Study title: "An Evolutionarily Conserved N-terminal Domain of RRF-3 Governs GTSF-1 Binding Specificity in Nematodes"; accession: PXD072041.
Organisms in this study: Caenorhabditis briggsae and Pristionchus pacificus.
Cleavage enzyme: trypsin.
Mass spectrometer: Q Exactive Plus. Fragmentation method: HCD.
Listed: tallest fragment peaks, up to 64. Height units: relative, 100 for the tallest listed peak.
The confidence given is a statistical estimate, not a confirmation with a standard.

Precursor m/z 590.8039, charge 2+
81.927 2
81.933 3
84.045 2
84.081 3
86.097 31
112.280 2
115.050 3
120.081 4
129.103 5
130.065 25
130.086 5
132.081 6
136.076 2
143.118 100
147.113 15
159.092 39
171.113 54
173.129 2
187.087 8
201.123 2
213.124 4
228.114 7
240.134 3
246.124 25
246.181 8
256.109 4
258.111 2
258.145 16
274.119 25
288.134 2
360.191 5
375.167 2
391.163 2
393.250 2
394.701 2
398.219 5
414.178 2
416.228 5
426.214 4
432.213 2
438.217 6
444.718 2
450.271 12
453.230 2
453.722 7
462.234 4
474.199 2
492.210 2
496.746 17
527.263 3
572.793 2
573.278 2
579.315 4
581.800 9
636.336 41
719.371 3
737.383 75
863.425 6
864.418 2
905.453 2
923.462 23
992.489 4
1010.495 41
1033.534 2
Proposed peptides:
1) GLSWTGEGFVK 99%
Elemental formula: C55H81N13O16 | Error: +0.7 ppm | Explained intensity: 86% | Bond coverage: 9 of 10 | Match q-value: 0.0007 | Source protein: Lam-1 (WBGene00098403, A0A2A6CB13) | Residues: 522-532 | Species: Pristionchus pacificus | Order not shown by the fragments: G1-L2
Peak identities:
147.113,y1
246.181,y2
393.250,y3
450.271,y4
579.315,y5
636.336,y6
737.383,y7
923.462,y8
462.234,y8^2+
1010.495,y9
171.113,b2
258.145,b3
129.103,y1-H2O
130.086,y1-NH3
719.371,y7-H2O
360.191,y7-H2O^2+
905.453,y8-H2O
453.230,y8-H2O^2+
453.722,y8-NH3^2+
992.489,y9-H2O
496.746,y9-H2O^2+
240.134,b3-H2O
426.214,b4-H2O
527.263,b5-H2O
143.118,a2
581.800,prec-H2O^2+
173.129,int. LS-CO
201.123,int. LS
246.124,int. SW-CO
256.109,int. SW-H2O
274.119,int. SW
288.134,int. WT
375.167,int. SWT
391.163,int. GEGF
474.199,int. WTGE
84.045,immonium E-H2O
84.081,immonium K-NH3
86.097,immonium L/I
120.081,immonium F
159.092,immonium W